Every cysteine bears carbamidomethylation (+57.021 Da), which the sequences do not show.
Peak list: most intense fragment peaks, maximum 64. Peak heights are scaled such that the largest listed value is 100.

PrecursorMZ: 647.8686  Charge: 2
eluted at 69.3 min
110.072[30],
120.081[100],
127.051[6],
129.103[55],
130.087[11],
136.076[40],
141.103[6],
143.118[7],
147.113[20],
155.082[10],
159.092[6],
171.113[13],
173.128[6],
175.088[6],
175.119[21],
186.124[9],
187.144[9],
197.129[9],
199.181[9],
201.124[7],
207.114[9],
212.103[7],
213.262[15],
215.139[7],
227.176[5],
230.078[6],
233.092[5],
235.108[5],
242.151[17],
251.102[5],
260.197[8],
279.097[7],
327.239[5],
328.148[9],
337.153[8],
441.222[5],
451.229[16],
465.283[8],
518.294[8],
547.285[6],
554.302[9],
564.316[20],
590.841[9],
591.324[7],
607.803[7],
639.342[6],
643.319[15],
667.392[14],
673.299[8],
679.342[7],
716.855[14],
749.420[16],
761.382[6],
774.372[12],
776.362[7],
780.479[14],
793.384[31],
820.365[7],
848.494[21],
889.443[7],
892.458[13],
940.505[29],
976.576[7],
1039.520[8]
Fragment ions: 175.119 is y1 +R; 441.222 is y3 +EH; 554.302 is y4 +L; 667.392 is y5 +L; 780.479 is y6 +L; 940.505 is y7 +C; 591.324 is y10++ +GAL; 171.113 is b2 +LG; 242.151 is b3 +A; 518.294 is y8-H2O++; 143.118 is a2; 110.072 is H immonium
Possible peptides:
1. LGALCLLLEHR, 99%
Chemical formula: C57H99N17O15S | Theoretical neutral mass: 1293.7227 Da | Precursor mass error: -0.1 ppm | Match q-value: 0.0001 | Protein: Serine protease 16 (prss59, F1Q7G9) | Position in protein: 108-118 | Neutral mass: 1293.723 Da
Probably co-isolated: DGFKVVDQFLK [z=2] - 147.113 is y1; 260.197 is y2; 547.285 is b5; 749.420 is y6; 761.382 is b7; 848.494 is y7; 889.443 is b8

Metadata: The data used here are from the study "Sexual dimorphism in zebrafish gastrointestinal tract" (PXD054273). Species sampled: Danio rerio. Sample details: material: gastrointestinal tract. Digest: trypsin. How were the spectra acquired? On Q Exactive HF, using HCD.